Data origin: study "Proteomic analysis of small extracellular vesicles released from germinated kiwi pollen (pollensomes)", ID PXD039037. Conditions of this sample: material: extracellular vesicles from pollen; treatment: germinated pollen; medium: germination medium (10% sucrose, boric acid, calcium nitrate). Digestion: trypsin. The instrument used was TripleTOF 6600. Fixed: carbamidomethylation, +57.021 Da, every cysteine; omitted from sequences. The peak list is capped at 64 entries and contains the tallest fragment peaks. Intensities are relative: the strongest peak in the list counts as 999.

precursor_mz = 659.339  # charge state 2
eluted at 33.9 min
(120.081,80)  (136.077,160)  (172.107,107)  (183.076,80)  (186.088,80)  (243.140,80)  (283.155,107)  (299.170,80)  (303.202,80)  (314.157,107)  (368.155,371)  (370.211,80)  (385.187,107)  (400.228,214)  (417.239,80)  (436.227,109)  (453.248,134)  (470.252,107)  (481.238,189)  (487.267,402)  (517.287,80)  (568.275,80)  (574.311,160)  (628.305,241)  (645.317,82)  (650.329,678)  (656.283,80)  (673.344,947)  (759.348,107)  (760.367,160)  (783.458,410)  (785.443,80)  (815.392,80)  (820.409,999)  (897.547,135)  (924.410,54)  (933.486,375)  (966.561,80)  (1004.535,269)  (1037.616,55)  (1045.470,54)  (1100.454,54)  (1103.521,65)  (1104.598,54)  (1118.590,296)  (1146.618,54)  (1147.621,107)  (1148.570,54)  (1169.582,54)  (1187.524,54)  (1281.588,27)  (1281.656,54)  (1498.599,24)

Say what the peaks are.
y4 at 400.228 | y5 +S at 487.267 | y6 +W at 673.344 | y7 +F at 820.409 | y8 +L at 933.486 | y9 +A at 1004.535 | y10 +N at 1118.590 | b4 at 385.187 | b2-NH3 at 183.076 | b4-NH3 at 368.155 | b5-NH3 at 481.238 | b6-NH3 at 628.305 | a2 at 172.107 | p-H2O(2+) at 650.329 | internal AN at 186.088 | internal NAL at 299.170 | internal ANAL at 370.211 | Imm-F at 120.081

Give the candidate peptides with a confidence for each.
* QANALFWSPAGR - confident, 99%

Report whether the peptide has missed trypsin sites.
Count: 0.

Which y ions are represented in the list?
y4, y5, y6, y7, y8, y9 and y10.